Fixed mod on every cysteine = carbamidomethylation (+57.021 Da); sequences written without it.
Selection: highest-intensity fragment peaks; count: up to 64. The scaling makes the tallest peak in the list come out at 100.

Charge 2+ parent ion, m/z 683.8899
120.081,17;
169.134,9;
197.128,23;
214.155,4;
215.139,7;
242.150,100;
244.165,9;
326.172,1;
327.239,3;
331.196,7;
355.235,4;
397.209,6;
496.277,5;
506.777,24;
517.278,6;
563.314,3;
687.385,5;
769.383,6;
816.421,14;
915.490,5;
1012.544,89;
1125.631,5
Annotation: y2 244.165, y3 331.196, y4 517.278, y6 687.385, y7 816.421, y8 915.490, y9 1012.544, y9^2 506.777, y10 1125.631, y10^2 563.314, b3 242.150, b4 355.235, a3 214.155, a4 327.239, internal PV-CO 169.134, internal PV 197.128, internal PVE 326.172, internal PVEA 397.209, internal PVEAV 496.277
Peptide call: GAILPVEAVWSPK
Posterior probability: 99%
Elemental formula: C65H103N15O17
Error: -0.3 ppm
Matched intensity: 92%
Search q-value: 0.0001

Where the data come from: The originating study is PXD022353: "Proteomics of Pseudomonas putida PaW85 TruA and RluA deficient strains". The sample material stems from Pseudomonas putida KT2440. Experimental condition: strain: PaW85 (KT2440 isogenic); material: whole cells; genotype: truA deletion; medium: M9 glucose + casamino acids; time: mid-log phase. The sample was digested using trypsin. The instrument used was LTQ Orbitrap XL.